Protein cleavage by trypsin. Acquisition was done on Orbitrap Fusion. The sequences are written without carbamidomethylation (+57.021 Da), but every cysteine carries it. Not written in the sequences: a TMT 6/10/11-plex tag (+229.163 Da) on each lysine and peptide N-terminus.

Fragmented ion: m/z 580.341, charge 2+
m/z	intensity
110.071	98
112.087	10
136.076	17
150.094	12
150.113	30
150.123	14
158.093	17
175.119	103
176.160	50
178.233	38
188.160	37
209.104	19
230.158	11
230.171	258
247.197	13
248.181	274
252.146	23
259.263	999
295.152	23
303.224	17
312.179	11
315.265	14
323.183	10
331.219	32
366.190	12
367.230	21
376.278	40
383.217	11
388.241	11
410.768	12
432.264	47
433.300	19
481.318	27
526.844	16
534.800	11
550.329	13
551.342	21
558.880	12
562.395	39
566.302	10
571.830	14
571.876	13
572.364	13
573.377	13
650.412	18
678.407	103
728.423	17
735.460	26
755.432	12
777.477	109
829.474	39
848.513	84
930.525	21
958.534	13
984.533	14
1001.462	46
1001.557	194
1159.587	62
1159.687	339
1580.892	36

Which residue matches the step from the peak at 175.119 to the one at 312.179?
The separation is 137.060, consistent with histidine (H) at residue mass 137.059.

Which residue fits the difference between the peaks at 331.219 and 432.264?
That is a gap of 101.045, so it matches threonine (T) (residue mass 101.048).

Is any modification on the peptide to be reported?
No, none.

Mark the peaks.
110.071 is Imm-H, 112.087 is Imm-R-NH3, 158.093 is y1-NH3, 175.119 is y1, 230.171 is tag ion, 295.152 is y2-NH3, 303.224 is a1, 312.179 is y2, 331.219 is b1, 366.190 is y3-NH3, 383.217 is y3, 432.264 is b2, 551.342 is a3, 571.830 is prec-NH3^2, 650.412 is a4, 678.407 is b4, 728.423 is y6, 777.477 is b5, 829.474 is y7, 848.513 is b6, 1159.687 is prec

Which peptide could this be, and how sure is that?
#1 TTFVVAHR 99%

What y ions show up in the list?
y1, y2, y3, y6 and y7.

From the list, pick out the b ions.
b1, b2, b4, b5 and b6.

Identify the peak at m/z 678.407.
Identity of m/z 678.407: b4 - the first 4 residues (TTFV), charge 1+.